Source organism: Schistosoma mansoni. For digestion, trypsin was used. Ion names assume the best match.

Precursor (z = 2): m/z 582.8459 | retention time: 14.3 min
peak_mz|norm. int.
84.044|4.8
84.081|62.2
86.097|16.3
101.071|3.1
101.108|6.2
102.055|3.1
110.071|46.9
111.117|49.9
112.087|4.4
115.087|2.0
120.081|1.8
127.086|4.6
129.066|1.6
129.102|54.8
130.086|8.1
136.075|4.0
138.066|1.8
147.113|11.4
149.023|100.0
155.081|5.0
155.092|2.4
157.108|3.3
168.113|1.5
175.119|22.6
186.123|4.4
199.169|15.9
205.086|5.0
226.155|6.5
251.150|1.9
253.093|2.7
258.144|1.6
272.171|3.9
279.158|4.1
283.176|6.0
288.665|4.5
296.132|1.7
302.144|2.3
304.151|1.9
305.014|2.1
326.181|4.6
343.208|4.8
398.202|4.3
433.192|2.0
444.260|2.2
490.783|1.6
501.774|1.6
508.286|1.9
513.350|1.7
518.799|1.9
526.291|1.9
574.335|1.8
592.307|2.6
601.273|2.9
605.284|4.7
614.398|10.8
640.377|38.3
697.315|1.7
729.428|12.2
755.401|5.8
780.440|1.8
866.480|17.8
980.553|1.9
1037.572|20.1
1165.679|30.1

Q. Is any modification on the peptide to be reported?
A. Negative.

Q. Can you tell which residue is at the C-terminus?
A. Residue: arginine (R).

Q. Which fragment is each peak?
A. y1 +R = 175.119, y2 +P = 272.171, y4 +IK = 513.350, y5 +T = 614.398, y6 +D = 729.428, y7 +H = 866.480, y9++ +GL = 518.799, b2 +KG = 186.123, y1-H2O = 157.108, b2-H2O = 168.113, a1 = 101.108, precursor-NH3++ = 574.335, immonium K-NH3 = 84.081, immonium L/I = 86.097, immonium H = 110.071, immonium R-NH3 = 112.087

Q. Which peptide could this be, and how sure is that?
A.
- KGLHDTIKPR (0.99)

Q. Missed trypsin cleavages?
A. 1 skipped, after K1.